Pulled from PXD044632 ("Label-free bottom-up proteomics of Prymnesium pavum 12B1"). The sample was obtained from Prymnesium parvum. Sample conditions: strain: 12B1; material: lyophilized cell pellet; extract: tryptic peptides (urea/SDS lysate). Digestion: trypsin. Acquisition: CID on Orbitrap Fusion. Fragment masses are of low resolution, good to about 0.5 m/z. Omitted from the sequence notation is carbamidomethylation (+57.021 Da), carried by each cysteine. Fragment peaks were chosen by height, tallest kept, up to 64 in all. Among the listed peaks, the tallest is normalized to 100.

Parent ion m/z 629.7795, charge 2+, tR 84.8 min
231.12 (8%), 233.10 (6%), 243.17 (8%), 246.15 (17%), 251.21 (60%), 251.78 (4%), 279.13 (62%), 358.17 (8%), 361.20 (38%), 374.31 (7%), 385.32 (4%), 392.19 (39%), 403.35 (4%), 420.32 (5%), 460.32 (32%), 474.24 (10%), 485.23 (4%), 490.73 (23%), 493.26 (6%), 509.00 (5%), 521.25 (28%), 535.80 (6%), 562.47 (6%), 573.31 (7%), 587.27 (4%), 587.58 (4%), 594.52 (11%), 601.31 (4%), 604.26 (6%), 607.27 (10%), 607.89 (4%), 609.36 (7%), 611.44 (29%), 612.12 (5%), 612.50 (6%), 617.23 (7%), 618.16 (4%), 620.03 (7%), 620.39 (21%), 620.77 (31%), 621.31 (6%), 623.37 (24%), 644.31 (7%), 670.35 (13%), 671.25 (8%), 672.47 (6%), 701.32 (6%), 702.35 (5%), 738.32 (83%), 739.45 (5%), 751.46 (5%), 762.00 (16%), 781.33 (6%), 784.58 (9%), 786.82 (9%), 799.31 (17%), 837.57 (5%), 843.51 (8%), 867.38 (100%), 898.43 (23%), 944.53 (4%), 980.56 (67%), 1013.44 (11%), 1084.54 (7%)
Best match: DYLEDYVDAR
Confidence: 99%
Modifications: none
Chemical formula: C55H79N13O21
Calculated monoisotopic mass: 1257.5513 Da
Precursor mass error: -5.5 ppm
Intensity explained: 68%
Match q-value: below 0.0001
Protein match: isopentenyl-diphosphate Delta-isomerase (AB1Y20_009410, A0AB34K4N7)
Residues: 585-594
Observed mass: 1257.544 Da
Explained peaks:
246.15  y2
251.21  a2
279.13  b2
361.20  y3
374.31  b3-H2O
392.19  b3
460.32  y4
490.73  y8++
493.26  a4
521.25  b4
620.77  prec-H2O++
623.37  y5
738.32  y6
739.45  y6 13C
781.33  b6-H2O
799.31  b6
867.38  y7
898.43  b7
980.56  y8
1013.44  b8
1084.54  b9